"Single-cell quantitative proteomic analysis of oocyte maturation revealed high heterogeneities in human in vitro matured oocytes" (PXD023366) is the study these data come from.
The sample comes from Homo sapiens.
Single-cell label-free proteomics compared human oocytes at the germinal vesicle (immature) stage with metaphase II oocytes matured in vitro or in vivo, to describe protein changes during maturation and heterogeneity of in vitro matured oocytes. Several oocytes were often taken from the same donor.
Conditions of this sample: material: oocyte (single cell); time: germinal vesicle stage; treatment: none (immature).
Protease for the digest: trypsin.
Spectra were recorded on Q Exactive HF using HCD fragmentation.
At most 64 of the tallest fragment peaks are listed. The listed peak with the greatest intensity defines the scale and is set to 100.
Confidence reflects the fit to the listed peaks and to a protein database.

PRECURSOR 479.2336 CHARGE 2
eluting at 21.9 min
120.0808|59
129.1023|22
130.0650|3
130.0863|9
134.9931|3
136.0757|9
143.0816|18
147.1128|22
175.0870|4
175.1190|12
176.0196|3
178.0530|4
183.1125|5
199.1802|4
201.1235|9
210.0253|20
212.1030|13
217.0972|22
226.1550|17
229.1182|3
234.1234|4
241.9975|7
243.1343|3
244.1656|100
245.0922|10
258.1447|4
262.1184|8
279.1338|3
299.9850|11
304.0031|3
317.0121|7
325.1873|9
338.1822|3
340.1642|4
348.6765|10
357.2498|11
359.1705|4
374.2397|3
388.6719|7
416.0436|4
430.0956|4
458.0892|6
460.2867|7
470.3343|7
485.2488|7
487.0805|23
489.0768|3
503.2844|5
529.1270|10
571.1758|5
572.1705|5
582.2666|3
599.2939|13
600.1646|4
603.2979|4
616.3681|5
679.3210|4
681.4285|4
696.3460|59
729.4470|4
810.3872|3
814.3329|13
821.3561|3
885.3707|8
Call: FNPNFYR
Probability: 99%
Close rivals: none
Mods: none | Matched intensity: 31% | Bond coverage: 6 of 6 | Observed mass: 956.453 Da | Order taken from the database: none
Peak assignments:
120.0808|59 [imm(F)]
129.1023|22 [n/a]
130.0650|3 [n/a]
130.0863|9 [n/a]
134.9931|3 [n/a]
136.0757|9 [imm(Y)]
143.0816|18 [n/a]
147.1128|22 [n/a]
175.0870|4 [n/a]
175.1190|12 [y1]
176.0196|3 [n/a]
178.0530|4 [n/a]
183.1125|5 [n/a]
199.1802|4 [n/a]
201.1235|9 [n/a]
210.0253|20 [n/a]
212.1030|13 [n/a]
217.0972|22 [n/a]
226.1550|17 [n/a]
229.1182|3 [n/a]
234.1234|4 [a2]
241.9975|7 [n/a]
243.1343|3 [n/a]
244.1656|100 [n/a]
245.0922|10 [b2-NH3]
258.1447|4 [n/a]
262.1184|8 [b2]
279.1338|3 [n/a]
299.9850|11 [n/a]
304.0031|3 [n/a]
317.0121|7 [n/a]
325.1873|9 [n/a]
338.1822|3 [y2]
340.1642|4 [y5-NH3^2]
348.6765|10 [y5^2]
357.2498|11 [n/a]
359.1705|4 [b3]
374.2397|3 [n/a]
388.6719|7 [n/a]
416.0436|4 [n/a]
430.0956|4 [n/a]
458.0892|6 [n/a]
460.2867|7 [n/a]
470.3343|7 [n/a]
485.2488|7 [y3]
487.0805|23 [n/a]
489.0768|3 [n/a]
503.2844|5 [n/a]
529.1270|10 [n/a]
571.1758|5 [n/a]
572.1705|5 [n/a]
582.2666|3 [y4-NH3]
599.2939|13 [y4]
600.1646|4 [n/a]
603.2979|4 [n/a]
616.3681|5 [n/a]
679.3210|4 [y5-NH3]
681.4285|4 [n/a]
696.3460|59 [y5]
729.4470|4 [n/a]
810.3872|3 [y6]
814.3329|13 [n/a]
821.3561|3 [n/a]
885.3707|8 [n/a]